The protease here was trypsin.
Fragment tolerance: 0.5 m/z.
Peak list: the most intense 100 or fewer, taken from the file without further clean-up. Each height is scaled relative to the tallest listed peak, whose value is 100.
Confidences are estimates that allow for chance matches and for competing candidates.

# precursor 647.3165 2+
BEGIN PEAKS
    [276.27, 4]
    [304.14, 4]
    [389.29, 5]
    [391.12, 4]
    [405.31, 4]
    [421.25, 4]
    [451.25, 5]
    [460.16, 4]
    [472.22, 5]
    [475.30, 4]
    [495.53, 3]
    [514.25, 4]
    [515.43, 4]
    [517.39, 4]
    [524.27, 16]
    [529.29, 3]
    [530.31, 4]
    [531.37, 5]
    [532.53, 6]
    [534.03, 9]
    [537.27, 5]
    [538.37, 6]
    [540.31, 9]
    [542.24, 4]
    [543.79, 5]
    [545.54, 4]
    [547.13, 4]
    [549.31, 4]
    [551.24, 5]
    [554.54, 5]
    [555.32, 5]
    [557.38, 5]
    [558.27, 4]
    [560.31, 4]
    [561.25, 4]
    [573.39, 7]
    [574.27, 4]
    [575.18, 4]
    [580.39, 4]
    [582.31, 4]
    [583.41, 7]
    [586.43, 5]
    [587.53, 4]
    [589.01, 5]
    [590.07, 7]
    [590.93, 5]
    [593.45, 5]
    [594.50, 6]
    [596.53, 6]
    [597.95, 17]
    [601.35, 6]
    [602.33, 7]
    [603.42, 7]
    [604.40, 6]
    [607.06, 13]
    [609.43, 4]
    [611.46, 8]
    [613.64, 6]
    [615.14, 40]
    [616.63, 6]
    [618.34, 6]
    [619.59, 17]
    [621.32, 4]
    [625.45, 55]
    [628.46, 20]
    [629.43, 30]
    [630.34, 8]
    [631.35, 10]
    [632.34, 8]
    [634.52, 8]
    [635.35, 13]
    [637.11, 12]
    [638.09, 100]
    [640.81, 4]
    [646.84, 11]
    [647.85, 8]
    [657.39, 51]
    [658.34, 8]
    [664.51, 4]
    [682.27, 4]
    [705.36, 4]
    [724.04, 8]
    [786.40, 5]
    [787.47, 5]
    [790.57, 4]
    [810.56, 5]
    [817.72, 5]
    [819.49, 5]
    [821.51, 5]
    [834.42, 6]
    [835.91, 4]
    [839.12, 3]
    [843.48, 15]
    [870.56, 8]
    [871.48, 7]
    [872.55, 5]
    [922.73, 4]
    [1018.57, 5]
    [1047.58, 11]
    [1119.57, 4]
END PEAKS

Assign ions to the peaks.
304.14	b3
389.29	y3
451.25	b4
524.27	y10++
560.31	y5
597.95	y11++
637.11	b6
638.09	precursor-H2O++
657.39	y6
658.34	y6 M+1
786.40	y7
843.48	y8
1018.57	b10
1047.58	y10
1119.57	b11

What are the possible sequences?
VFGM(+15.99)GEPGNITR
Probability: 0.99

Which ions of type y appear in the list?
y3, y5, y6, y7, y8, y10 and y11.